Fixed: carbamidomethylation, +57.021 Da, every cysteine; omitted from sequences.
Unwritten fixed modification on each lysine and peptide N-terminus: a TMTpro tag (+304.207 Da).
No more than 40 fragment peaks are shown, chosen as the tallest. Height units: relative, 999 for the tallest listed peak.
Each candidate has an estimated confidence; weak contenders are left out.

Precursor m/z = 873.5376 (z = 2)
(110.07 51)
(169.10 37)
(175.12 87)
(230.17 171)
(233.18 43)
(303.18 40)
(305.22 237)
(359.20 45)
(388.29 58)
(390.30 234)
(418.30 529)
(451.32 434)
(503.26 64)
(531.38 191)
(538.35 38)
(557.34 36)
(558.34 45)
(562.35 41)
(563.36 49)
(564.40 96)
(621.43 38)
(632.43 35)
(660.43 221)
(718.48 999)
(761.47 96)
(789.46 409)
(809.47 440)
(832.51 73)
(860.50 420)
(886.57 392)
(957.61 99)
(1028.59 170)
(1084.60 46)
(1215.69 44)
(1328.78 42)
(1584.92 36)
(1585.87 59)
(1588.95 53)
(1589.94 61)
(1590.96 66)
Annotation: y1 (451.32) | y2 (564.40) | y3 (621.43) | y4 (718.48) | y6 (886.57) | y7 (957.61) | y9 (1215.69) | y10 (1328.78) | b1 (418.30) | b2 (531.38) | b3 (660.43) | b4 (789.46) | b5 (860.50) | b7 (1028.59) | a1 (390.30) | a3 (632.43) | a4 (761.47) | a5 (832.51) | internal AP (169.10) | intact tag (305.22)
Possible identities:
1. IIEEAPAPGIK - near certain, 99%
Modifications: only the fixed ones
Formula: C68[13C]14H138N14[15N]4O22
Error: +1.3 ppm
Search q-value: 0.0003
Protein: Methylcrotonoyl-CoA carboxylase subunit alpha, mitochondrial (MCCC1, Q96RQ3)
Organism: Homo sapiens
Measured neutral mass: 1745.061 Da

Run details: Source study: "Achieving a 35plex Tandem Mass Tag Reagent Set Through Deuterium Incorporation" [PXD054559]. The sample material stems from Homo sapiens. Sample conditions: material: cells. Protease used: trypsin. Fragmentation method: HCD.